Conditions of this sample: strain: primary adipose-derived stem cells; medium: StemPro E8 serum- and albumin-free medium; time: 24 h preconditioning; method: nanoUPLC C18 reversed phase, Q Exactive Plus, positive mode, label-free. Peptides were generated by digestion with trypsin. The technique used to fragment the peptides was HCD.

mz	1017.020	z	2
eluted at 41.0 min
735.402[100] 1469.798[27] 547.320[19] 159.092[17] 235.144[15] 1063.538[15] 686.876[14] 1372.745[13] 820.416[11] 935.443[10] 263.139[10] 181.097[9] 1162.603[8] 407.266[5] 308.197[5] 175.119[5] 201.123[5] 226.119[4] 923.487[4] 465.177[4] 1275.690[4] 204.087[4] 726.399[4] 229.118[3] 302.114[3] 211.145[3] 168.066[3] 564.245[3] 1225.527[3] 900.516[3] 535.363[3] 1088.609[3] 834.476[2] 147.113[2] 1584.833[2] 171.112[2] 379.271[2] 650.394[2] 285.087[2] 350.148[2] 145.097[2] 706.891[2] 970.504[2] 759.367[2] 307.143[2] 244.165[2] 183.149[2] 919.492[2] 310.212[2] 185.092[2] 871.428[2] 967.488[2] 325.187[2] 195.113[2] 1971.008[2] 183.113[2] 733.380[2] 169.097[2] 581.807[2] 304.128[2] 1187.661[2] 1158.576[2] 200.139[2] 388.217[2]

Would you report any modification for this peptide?
Nope.

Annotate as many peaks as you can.
* 735.40 = y14^2
* 1469.80 = y14
* 547.32 = y5
* 159.09 = W immonium
* 235.14 = a2
* 1063.54 = y10
* 686.88 = y13^2
* 1372.75 = y13
* 820.42 = y8
* 935.44 = y9
* 263.14 = b2
* 1162.60 = y11
* 407.27 = int. PPLV
* 308.20 = int. PPL
* 175.12 = y1
* 465.18 = int. YWD
* 1275.69 = y12
* 726.40 = y14-H2O^2
* 302.11 = int. WD
* 211.15 = int. PL
* 564.25 = b4
* 535.36 = int. PPLVK
* 1584.83 = y15
* 350.15 = int. YW
* 970.50 = b8
* 183.15 = int. PL-CO
* 310.21 = int. PLV
* 871.43 = b7
* 967.49 = y17^2
* 195.11 = int. PP
* 733.38 = y7
* 581.81 = y11^2

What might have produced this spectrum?
  VYWDPPLVKDSADGTITR (confidence 99%)